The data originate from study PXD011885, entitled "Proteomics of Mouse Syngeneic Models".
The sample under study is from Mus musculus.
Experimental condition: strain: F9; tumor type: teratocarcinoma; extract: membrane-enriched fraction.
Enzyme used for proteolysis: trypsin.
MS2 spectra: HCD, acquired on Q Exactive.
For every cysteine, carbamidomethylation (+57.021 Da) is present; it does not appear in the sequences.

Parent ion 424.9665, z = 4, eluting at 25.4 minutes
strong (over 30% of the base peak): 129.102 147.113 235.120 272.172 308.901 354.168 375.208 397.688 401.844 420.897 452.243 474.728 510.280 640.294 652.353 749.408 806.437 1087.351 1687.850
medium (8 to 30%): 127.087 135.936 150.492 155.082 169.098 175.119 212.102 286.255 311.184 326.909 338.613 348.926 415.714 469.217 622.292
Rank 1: HPHGGPGPGPGPAATHPR [firm]
Modifications: none
Elemental formula: C74H109N27O20
Theoretical neutral mass: 1695.8342 Da
Precursor error: +1.6 ppm
Intensity explained: 54%
Bond coverage: 9 of 17
Protein: Dehydrodolichyl diphosphate synthase complex subunit Nus1 (Nus1, Q99LJ8)
Residues whose order the peaks leave open: H1-P2, H3-G7, P8-G9, T15-H16
Ion assignments: y6 652.353; b3-18 354.168; y8 806.437; y7^2+ 375.208; y7 749.408; b9^2+ 397.688; y9^2+ 452.243; y2 272.172; y4 510.280; b2 235.120; b7 640.294; b11^2+ 474.728; b7-18 622.292; y1 175.119; int. GP-28 127.087; int. GP 155.082; int. PA 169.098; int. GGP 212.102